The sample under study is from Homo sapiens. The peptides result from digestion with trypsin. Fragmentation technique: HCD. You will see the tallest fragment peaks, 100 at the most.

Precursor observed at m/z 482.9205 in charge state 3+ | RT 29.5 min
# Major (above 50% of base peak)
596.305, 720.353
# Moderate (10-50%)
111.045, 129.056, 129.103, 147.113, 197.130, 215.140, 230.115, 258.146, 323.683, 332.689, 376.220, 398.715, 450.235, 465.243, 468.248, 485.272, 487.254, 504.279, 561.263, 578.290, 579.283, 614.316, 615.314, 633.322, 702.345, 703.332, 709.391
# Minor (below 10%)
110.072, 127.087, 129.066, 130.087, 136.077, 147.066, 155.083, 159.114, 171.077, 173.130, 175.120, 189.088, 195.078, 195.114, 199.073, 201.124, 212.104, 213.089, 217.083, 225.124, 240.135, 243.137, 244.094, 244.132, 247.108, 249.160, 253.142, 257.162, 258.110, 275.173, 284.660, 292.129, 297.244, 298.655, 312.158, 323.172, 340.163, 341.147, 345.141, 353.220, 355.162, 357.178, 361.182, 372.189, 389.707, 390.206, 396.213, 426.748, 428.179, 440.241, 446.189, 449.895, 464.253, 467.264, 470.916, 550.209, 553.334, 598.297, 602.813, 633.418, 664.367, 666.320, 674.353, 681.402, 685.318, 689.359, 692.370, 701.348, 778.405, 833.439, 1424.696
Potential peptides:
1. ELKDQLSEQTQK	0.99
Formula: C60H103N17O24; Monoisotopic mass: 1445.7362 Da; Mass error: +2.4 ppm; Explained intensity: 66%; Measured neutral mass: 1445.740 Da
Annotation:
y6+: 720.353
b5-H2O+: 596.305
y5+: 633.322
internal LKDQ: 485.272
b4-H2O+: 468.248
y1-H2O+: 129.103
y3+: 376.220
y4-NH3+: 487.254
y4+: 504.279
y5-H2O+: 615.314
y6-H2O+: 702.345
b6-H2O+: 709.391
y2-NH3+: 258.146
b5+: 614.316
a2+: 215.140
y1+: 147.113
y6-NH3+: 703.332
b7-H2O++: 398.715
internal QT: 230.115
internal SE: 217.083
y7+: 833.439
y1-NH3+: 130.087
y2-H2O+: 257.162
y2+: 275.173
b2-H2O+: 225.124
internal SE-CO: 189.088
internal DQ: 244.094
b3-H2O+: 353.220
internal KDQ: 372.189
internal LS-CO: 173.130
internal SEQT: 446.189
y10++: 602.813
internal QT-H2O: 212.104
b2+: 243.137
y4-NH3++: 244.132
internal EQ: 258.110
internal SEQ: 345.141
internal LS: 201.124
b5-H2O++: 298.655
internal DQL: 357.178
internal SE-H2O: 199.073